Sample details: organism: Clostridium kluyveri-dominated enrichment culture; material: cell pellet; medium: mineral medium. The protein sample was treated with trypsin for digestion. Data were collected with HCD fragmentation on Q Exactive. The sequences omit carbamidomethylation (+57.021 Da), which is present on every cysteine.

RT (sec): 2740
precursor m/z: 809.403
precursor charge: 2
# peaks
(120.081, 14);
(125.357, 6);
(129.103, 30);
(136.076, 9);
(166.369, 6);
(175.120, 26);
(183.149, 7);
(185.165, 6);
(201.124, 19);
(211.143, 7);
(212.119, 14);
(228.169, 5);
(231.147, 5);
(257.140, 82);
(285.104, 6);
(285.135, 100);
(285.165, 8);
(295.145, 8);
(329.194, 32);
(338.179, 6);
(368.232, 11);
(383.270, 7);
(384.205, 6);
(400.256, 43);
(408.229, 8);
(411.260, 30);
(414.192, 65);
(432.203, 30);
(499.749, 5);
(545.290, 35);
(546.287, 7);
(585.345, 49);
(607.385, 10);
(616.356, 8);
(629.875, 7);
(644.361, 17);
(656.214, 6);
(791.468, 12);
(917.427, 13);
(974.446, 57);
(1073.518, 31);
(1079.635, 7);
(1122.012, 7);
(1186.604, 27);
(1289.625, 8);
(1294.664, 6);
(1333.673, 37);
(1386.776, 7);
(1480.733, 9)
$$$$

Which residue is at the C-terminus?
Arginine, symbol R.

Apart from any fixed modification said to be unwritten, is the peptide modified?
The answer is no.

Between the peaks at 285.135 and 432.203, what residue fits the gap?
The gap comes to 147.068. The residue that fits is phenylalanine (F), residue mass 147.068.

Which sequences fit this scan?
HFFLVGGCDGAKPGR [confident]

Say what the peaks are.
{"175.120": "y1", "329.194": "y3", "585.345": "y6", "917.427": "y9", "974.446": "y10", "1073.518": "y11", "1186.604": "y12", "1333.673": "y13", "1480.733": "y14", "285.135": "b2", "432.203": "b3", "545.290": "b4", "644.361": "b5", "1289.625": "b12", "414.192": "b3-H2O", "257.140": "a2", "295.145": "int. FF", "408.229": "int. FFL", "120.081": "imm F"}